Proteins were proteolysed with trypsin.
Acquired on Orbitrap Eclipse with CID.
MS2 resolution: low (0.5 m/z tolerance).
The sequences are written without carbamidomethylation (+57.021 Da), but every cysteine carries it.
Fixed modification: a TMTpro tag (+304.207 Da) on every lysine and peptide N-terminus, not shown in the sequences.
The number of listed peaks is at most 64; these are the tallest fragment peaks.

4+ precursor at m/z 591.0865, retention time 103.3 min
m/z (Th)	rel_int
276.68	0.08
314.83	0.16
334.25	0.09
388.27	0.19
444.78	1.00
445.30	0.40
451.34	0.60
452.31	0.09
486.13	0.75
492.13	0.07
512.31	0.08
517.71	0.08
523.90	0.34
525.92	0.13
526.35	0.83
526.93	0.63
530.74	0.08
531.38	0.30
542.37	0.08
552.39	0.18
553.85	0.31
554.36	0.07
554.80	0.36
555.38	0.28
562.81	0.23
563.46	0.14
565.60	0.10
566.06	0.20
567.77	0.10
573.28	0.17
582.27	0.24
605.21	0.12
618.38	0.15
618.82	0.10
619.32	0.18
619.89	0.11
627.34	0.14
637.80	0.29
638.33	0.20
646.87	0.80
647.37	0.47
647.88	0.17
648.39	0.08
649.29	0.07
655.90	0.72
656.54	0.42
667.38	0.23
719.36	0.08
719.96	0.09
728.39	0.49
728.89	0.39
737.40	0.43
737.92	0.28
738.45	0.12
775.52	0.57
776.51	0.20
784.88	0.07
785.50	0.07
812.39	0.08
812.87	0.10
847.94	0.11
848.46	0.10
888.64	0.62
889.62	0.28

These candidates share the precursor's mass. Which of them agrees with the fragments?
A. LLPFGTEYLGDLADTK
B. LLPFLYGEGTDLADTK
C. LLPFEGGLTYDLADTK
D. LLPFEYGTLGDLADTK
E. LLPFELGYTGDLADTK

(B)
Matched b and y fragment ions: 9 for A, 13 for B, 9 for C, 11 for D and 10 for E.

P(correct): 99%
Explained peaks:
- 276.68: y2++
- 334.25: y3++
- 451.34: y1
- 452.31: y1 13C
- 531.38: b2
- 552.39: y2
- 562.81: y8++
- 627.34: y9++
- 655.90: y10++
- 667.38: y3
- 737.40: y11++
- 738.45: y4
- 775.52: b4
- 776.51: b4 13C
- 784.88: y12-H2O++
- 812.39: b12++
- 847.94: b13++
- 888.64: b5
- 889.62: b5 13C